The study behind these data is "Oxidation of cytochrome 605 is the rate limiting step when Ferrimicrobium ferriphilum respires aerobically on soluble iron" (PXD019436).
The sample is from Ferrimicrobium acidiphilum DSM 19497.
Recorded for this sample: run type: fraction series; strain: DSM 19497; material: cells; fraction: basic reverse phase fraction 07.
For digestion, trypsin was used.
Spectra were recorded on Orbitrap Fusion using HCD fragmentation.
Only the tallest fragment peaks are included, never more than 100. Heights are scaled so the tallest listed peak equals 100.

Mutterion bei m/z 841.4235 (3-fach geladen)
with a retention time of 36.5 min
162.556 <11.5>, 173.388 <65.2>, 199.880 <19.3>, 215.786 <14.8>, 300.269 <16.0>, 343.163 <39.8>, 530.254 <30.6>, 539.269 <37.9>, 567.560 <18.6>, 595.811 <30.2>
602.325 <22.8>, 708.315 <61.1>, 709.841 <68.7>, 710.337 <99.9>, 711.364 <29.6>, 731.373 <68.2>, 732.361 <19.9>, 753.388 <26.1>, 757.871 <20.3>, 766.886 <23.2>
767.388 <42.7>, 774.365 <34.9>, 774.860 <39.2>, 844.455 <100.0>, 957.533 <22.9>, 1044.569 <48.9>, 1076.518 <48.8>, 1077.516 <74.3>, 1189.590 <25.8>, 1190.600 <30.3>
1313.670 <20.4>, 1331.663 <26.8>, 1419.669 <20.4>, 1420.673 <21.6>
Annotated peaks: [(602.325, "y6"), (731.373, "y7 +E"), (844.455, "y8 +I"), (957.533, "y9 +L"), (1044.569, "y10 +S"), (1331.663, "b13"), (774.365, "b15-H2O²⁺"), (774.860, "b15-NH3²⁺")]
Possible peptides: {"ELVGAHPQLGEEAM[Oxidation]SLIEADAAVR": "90%"}
Molecular formula: C107H176N30O38S | Calculated mass: 2521.2483 Da | Error: +0.2 ppm | Bond coverage: 6 of 23 | Protein match: Argininosuccinate lyase (argH, A0A0D8FQB4) | Location: 403-426 | Protein's organism: Ferrimicrobium acidiphilum | Precursor neutral mass: 2521.249 Da | Order taken from the database: E1-A13, A19-R24